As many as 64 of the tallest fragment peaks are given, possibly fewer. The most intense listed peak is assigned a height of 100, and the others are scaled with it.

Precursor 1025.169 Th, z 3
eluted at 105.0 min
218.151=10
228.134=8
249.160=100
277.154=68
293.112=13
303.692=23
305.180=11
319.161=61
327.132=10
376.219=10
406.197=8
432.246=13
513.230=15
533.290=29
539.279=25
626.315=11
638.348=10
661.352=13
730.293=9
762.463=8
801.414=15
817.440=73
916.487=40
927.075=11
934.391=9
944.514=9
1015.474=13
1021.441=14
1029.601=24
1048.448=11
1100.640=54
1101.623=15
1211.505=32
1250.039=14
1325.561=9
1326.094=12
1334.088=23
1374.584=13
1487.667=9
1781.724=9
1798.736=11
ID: FANDKNGDWYYLNSDGIALVGVQTIN(deam)GK
Est. probability: 85%
Alternatives: anything else (confidence 15%)
Modifications: deamidation on N26; Molecular formula: C138H205N35O45; Cleavages seen: 11 of 27; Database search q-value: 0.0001; Measured neutral mass: 3072.485 Da; Order taken from the database: F1-W9, N13-I17, L19-V20, G21-V22, N26-K28
Ion assignments: 319.161 [y3] | 432.246 [y4] | 533.290 [y5] | 661.352 [y6] | 817.440 [y8] | 1029.601 [y10] | 1048.448 [b9] | 1100.640 [y11] | 1211.505 [b10] | 1374.584 [b11] | 1487.667 [b12]

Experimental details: The sample was sourced from Streptococcus mutans serotype C. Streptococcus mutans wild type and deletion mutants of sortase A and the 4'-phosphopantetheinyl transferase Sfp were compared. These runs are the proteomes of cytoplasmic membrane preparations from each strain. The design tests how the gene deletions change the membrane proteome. Recorded for this sample: material: cytoplasmic membrane; medium: Terleckyj defined medium; genotype: srtA deletion. Digestion was done with trypsin. Analysis was carried out on Q Exactive HF.